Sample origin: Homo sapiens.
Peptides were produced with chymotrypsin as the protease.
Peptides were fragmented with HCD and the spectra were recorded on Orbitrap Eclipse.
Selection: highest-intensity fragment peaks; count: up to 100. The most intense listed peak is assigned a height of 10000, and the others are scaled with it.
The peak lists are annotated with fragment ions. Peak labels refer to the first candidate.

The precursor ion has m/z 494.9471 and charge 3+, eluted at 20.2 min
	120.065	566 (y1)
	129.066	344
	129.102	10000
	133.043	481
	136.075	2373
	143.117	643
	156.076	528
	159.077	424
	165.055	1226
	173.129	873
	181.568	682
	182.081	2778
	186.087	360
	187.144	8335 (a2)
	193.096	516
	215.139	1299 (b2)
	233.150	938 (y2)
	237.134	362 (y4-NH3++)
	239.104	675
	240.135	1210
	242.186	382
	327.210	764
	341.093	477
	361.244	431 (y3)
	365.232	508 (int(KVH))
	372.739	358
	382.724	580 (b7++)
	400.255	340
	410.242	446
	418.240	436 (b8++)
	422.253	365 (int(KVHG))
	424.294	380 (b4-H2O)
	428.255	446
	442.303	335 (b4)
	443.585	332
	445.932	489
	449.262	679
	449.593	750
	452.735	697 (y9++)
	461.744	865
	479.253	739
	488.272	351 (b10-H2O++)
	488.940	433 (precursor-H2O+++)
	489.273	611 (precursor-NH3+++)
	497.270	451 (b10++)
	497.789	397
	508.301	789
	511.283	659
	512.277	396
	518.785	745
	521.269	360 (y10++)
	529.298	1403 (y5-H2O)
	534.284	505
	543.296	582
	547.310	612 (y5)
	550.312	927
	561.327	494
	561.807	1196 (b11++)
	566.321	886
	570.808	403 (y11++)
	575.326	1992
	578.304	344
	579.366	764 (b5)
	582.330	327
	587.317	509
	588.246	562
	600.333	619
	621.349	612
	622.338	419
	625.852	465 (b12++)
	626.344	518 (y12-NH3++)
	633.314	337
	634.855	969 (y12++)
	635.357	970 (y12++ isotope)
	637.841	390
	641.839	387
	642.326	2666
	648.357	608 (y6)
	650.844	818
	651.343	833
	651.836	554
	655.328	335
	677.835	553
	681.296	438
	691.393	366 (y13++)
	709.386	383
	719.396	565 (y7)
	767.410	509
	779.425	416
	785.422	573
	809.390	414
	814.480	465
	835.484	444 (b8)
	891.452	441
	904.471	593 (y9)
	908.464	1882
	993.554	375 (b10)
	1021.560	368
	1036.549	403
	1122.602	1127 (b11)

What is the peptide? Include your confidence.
{"TLKVHGQATGEKLT": "very high"}

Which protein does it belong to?
Leucine--tRNA ligase, mitochondrial (LARS2, Q15031), residues 284 to 297.

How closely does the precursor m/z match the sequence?
Error in ppm: -0.5 (calculated m/z 494.9473).